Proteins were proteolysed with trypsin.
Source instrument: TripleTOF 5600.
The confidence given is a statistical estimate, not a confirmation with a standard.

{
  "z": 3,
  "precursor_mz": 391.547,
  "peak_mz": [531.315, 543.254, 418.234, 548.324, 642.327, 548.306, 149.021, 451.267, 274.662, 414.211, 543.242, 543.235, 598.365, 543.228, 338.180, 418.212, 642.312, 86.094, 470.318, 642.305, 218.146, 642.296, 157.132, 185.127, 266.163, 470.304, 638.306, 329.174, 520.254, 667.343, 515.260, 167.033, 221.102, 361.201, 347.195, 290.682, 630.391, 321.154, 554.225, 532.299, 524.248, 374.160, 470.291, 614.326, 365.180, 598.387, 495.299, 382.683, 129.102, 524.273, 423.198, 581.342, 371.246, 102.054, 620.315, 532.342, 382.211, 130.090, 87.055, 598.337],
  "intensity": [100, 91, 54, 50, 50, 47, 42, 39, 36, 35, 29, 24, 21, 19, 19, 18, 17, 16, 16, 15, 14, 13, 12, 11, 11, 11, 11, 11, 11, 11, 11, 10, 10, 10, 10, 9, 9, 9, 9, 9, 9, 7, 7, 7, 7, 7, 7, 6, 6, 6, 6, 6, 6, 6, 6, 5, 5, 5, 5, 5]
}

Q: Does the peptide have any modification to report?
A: No reportable modification.

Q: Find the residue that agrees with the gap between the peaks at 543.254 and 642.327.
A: The residue matching the gap of 99.073 is valine (V), residue mass 99.068.

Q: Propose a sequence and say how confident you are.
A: RAADEVLAEAK (99%)

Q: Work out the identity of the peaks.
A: 86.09 is immonium L/I; 102.05 is immonium E; 129.10 is y1-H2O+; 130.09 is y1-NH3+; 218.15 is y2+; 266.16 is y5++; 347.20 is y3+; 414.21 is b4+; 418.23 is y4+; 515.26 is a5+; 531.32 is y5+; 543.25 is b5+; 614.33 is a6+; 630.39 is y6+; 642.33 is b6+

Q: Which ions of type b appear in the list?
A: b4, b5 and b6.

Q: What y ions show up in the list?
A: y2, y3, y4, y5 and y6.